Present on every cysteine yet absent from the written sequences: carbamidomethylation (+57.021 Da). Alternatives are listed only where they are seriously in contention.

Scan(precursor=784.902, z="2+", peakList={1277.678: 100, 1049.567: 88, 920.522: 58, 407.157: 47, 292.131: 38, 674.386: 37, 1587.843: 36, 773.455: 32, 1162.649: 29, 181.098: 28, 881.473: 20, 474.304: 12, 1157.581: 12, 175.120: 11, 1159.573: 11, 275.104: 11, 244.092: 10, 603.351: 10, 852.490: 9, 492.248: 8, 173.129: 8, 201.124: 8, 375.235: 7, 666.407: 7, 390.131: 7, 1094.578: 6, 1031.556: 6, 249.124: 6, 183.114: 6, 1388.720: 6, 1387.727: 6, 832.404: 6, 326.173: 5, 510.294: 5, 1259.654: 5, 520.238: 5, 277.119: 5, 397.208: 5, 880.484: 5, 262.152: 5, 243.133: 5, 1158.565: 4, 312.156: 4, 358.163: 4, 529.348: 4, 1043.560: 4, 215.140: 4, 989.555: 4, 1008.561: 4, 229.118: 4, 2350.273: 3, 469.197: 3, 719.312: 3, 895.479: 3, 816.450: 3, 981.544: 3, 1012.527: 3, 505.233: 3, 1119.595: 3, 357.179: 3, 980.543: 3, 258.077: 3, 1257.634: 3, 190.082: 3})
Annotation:
mz,ion
175.12,y_1 +R
262.15,y_2 +S
375.24,y_3 +I
474.30,y_4 +V
603.35,y_5 +E
674.39,y_6 +A
773.46,y_7 +V
920.52,y_8 +F
1049.57,y_9 +E
1162.65,y_10 +I
1277.68,y_11 +D
292.13,b_2 +YQ
407.16,b_3 +D
520.24,b_4 +I
1031.56,y_9-H2O
1387.73,y_12-H2O
1388.72,y_12-NH3
275.10,b_2-NH3
390.13,b_3-NH3
492.25,a_4
173.13,internal IS-CO
183.11,internal IS-H2O
201.12,internal IS
215.14,internal IE-CO
229.12,internal DI
243.13,internal IE
244.09,internal QD
249.12,internal EF-CO
277.12,internal EF
357.18,internal QDI
358.16,internal DIE
505.23,internal DIEF
Peptide candidates:
* YQDIEFVAEVISR - 99%
Modified residues: none
Formula: C71H109N17O23
Share of listed intensity explained: 73%
Bonds covered: 11 of 12
Source protein: Putative restriction endonuclease domain-containing protein (SRIMR7_12890, A0ABY3YZ17)
Precursor neutral mass: 1567.789 Da
Order not fixed by the main ion series: Y1-Q2

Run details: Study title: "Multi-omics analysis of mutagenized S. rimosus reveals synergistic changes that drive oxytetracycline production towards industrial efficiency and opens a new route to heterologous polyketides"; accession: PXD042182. The sample was sourced from Streptomyces rimosus subsp. rimosus. Multi-omics comparison of wild-type Streptomyces rimosus with a classical-mutagenesis oxytetracycline hyperproducer, and a derivative in which the oxytetracycline cluster was deleted, grown in mannitol minimal medium. Label-free proteomes were taken during the oxytetracycline production phase (24 h) in biological triplicates. The runs here are MaxQuant peak-list partitions that each contain spectra from all samples. Sample conditions: material: cells. Digestion of the proteins employed trypsin. Spectrometer: Q Exactive HF. Peaks come from MaxQuant's processed lists, in which most multiply charged fragments are given as 1+.